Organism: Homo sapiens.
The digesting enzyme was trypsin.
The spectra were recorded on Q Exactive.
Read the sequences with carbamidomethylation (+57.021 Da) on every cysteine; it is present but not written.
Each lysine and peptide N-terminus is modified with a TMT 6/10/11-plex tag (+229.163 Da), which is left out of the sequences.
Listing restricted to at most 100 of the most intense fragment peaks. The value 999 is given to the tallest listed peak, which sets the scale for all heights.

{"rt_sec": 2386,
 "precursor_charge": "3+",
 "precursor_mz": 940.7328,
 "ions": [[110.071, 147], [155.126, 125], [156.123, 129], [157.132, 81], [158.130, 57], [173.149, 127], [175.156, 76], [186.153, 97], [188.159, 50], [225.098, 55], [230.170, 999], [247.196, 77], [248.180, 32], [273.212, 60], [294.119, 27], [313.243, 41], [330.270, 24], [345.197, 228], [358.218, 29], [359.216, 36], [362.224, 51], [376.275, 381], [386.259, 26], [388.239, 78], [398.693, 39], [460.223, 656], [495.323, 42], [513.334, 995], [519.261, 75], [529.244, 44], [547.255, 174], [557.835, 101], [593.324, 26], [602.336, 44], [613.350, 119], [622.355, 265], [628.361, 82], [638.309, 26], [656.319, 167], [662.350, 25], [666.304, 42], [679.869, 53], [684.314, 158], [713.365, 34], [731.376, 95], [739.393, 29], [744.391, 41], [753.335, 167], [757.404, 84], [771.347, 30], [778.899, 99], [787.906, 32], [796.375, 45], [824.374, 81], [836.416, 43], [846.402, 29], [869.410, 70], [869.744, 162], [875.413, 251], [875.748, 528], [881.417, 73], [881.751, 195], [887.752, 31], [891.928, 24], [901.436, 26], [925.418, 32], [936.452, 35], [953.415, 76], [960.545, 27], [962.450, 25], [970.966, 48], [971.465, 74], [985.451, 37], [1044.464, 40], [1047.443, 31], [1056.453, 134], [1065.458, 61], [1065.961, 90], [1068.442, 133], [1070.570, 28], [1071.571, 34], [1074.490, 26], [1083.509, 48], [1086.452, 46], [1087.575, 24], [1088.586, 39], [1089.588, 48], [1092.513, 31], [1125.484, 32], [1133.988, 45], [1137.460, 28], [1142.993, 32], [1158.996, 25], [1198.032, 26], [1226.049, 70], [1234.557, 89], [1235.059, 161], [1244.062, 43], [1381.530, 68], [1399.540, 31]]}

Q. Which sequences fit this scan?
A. DDSHS(ph)AEDS(ph)EDEKEDHK (very strong)

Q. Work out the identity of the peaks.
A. intact tag at 230.170, y2 at 513.334, b2 at 460.223, y1 at 376.275, y6 2+ at 622.355, b1 at 345.197, b3 at 547.255, a4 at 656.319, b5-H3PO4 at 753.335, b4 at 684.314, Imm-H at 110.071, b8-H3PO4 at 1068.442, y6-H2O 2+ at 613.350, y5 2+ at 557.835, y9-H3PO4 2+ at 778.899, int EDEK at 731.376, y4 at 757.404, y3 at 628.361, b6-H3PO4 at 824.374, b7-H3PO4 at 953.415, a3 at 519.261, int SH at 225.098, y7 2+ at 679.869, b3-H2O at 529.244, int DEK at 602.336, y10-H3PO4 2+ at 836.416, b4-H2O at 666.304, y2-H2O at 495.323, y8 2+ at 744.391, y12 2+ at 985.451, y12-H3PO4 2+ at 936.452, y4-H2O at 739.393, y14 2+ at 1137.460